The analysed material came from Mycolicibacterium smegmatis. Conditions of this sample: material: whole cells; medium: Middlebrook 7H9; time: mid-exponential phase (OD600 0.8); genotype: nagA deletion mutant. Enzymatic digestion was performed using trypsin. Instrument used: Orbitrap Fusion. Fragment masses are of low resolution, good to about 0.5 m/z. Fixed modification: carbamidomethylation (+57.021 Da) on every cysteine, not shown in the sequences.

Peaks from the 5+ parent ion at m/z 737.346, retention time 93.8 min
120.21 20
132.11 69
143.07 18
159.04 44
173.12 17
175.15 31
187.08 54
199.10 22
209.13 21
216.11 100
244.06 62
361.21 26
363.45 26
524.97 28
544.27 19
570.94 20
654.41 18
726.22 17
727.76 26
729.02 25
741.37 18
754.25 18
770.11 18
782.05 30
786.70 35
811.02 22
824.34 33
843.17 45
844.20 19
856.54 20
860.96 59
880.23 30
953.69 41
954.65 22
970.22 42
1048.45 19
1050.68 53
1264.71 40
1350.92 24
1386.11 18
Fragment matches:
y1 +R 175.15
y3 +AD 361.21
y6 +HID 726.22
y15++ 953.69
y17++ +GH 1050.68
y19+++ +GW 782.05
y20+++ +S 811.02
y21+++ +P 843.17
y24++ +AAT 1386.11
y25+++ +H 970.22
b2 +GW 244.06
y7-NH3 856.54
a2 216.11
y14++ or b17-H2O++ 880.23
immonium F 120.21
immonium W 159.04
Candidate: GWFANTVHAATPSGWGHFADDRWELFHIDADR
Certainty: high
Molecular formula: C169H228N48O47
Calculated mass: 3681.6926 Da
Explained intensity: 47%
Bond coverage: 11 of 31
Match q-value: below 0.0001
Order not shown by the fragments: G1-W2, F3-V7, A9-T11, G14-W15, G16-H17, F18-F26, H27-D29, A30-D31